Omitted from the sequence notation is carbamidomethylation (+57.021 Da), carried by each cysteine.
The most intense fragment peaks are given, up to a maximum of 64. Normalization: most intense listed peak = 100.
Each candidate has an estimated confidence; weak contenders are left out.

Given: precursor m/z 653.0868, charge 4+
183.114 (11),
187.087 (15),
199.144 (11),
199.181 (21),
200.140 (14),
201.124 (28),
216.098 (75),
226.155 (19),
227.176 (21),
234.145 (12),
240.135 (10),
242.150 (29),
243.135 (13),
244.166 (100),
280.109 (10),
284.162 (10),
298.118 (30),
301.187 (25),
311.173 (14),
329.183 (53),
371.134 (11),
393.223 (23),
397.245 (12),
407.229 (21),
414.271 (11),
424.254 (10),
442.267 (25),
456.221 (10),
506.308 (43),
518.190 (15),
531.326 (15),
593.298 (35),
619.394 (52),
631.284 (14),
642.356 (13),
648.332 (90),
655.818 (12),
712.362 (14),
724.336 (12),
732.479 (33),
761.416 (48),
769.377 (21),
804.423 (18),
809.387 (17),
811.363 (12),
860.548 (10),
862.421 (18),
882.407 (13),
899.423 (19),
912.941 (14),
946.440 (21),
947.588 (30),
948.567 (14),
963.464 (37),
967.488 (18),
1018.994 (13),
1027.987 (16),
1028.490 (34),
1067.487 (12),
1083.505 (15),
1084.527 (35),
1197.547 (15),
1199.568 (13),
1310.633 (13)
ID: ISGALLETTWNILNHHSEWYPK
Certainty: 0.99
Also possible: nothing close
Modifications: none | Chemical formula: C121H177N31O34 | Error: +4.1 ppm | Bonds covered: 17 of 21 | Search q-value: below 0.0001 | Measured neutral mass: 2608.318 Da | Order not fixed by the main ion series: I1-S2, G3-A4, S17-E18, P21-K22
Matched peaks:
y2: 244.166
int SGA: 216.098
b4: 329.183
y15++: 963.464
y4: 593.298
y17++: 1084.527
y16++ iso1: 1028.490
int GAL: 242.150
b2: 201.124
a4: 301.187
b5: 442.267
y3: 407.229
y7: 946.440
y12++: 769.377
y2-H2O: 226.155
y13++: 862.421
y6: 809.387
y16++: 1027.987
y8: 1083.505
y9: 1197.547
b4-H2O: 311.173
y11++: 712.362
y14++: 912.941
y16-H2O++: 1018.994
y10: 1310.633
y10++: 655.818
a5: 414.271
b2-H2O: 183.114
b5-H2O: 424.254
b3-H2O: 240.135
Another precursor seems to contribute: VVSQENNGAISQLILAFR (3+, m/z 653.69): b2 199.144, y3 393.223, y4 506.308, y5 619.394, y6 732.479, b9 899.423

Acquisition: Protease used: trypsin. Method used for fragmentation: HCD.